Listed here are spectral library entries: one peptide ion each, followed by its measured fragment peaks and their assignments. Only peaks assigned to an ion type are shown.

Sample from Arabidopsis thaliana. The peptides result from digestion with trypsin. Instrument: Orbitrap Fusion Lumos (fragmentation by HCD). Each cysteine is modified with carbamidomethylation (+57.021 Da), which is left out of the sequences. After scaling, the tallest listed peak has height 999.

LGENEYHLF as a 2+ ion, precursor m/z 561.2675
#1 {110.072, 403} imm(H)
#2 {120.081, 358} imm(F)
#3 {136.076, 154} imm(Y)
#4 {143.118, 294} a2
#5 {166.087, 145} y1
#6 {171.113, 681} b2
#7 {187.072, 162} internal GE
#8 {251.151, 217} internal HL
#9 {300.157, 153} b3
#10 {301.128, 233} internal YH
#11 {414.212, 210} internal YHL
#12 {416.230, 473} y3
#13 {579.298, 332} y4
#14 {708.340, 183} y5
#15 {815.367, 192} a7
#16 {822.379, 365} y6
#17 {843.365, 550} b7
#18 {951.428, 173} y7
#19 {1008.443, 999} y8
ID confidence: near certain

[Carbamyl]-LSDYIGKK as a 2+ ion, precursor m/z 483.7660
#1 {129.102, 999} a1
#2 {130.086, 116} y1-NH3
#3 {136.075, 541} imm(Y)
#4 {147.112, 304} y1
#5 {157.096, 329} b1
#6 {186.123, 375} internal GK
#7 {332.228, 225} y3
#8 {341.145, 145} b3-H2O
#9 {366.129, 120} internal SDY
#10 {445.312, 143} y4
#11 {475.256, 206} precursor-NH3²⁺
#12 {608.376, 216} y5
#13 {723.403, 304} y6
#14 {810.436, 893} y7
ID confidence: very likely